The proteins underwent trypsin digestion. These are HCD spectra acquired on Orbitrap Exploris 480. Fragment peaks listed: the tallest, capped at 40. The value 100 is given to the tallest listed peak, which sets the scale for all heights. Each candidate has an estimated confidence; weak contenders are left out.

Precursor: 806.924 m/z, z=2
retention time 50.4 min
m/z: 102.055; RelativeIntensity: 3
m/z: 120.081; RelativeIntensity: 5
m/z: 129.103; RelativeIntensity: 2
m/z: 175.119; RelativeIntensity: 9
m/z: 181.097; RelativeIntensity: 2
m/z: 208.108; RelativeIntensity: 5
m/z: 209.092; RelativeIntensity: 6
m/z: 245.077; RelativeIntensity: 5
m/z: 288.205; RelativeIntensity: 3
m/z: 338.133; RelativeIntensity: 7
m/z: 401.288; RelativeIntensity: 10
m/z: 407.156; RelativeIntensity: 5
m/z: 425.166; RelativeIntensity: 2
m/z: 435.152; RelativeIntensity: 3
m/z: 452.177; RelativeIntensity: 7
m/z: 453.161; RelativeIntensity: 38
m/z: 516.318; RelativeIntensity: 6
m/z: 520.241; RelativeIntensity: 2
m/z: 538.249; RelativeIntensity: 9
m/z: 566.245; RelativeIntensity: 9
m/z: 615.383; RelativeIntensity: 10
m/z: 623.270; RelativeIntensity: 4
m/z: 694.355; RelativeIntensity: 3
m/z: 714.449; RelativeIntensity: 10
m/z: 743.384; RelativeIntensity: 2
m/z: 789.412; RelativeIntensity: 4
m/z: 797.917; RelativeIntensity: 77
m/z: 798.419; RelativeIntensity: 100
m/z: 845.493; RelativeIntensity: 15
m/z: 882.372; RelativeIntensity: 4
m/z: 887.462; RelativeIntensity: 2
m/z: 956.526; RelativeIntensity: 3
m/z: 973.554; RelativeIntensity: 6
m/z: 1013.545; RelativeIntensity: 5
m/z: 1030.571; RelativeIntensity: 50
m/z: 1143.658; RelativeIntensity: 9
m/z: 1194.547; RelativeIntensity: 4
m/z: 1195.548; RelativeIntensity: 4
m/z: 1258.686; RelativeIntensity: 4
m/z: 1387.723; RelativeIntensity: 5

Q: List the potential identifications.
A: QPEDIGQMVVDLIR (firm)

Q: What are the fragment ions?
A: [(175.119, "y1"), (288.205, "y2"), (401.288, "y3"), (516.318, "y4"), (615.383, "y5"), (714.449, "y6"), (845.493, "y7"), (973.554, "y8"), (1030.571, "y9"), (1143.658, "y10"), (1258.686, "y11"), (1387.723, "y12"), (956.526, "y8-NH3"), (1013.545, "y9-NH3"), (208.108, "b2-H2O"), (209.092, "b2-NH3"), (338.133, "b3-NH3"), (452.177, "b4-H2O"), (453.161, "b4-NH3"), (566.245, "b5-NH3"), (623.270, "b6-NH3"), (882.372, "b8-NH3"), (1194.547, "b11-H2O"), (797.917, "prec-H2O++"), (798.419, "prec-NH3++"), (245.077, "int ED"), (102.055, "imm(E)"), (1195.548, "b11-H2O isotope")]

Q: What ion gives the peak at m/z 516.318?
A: m/z 516.318 is y4: the last 4 residues (DLIR), charge 1+.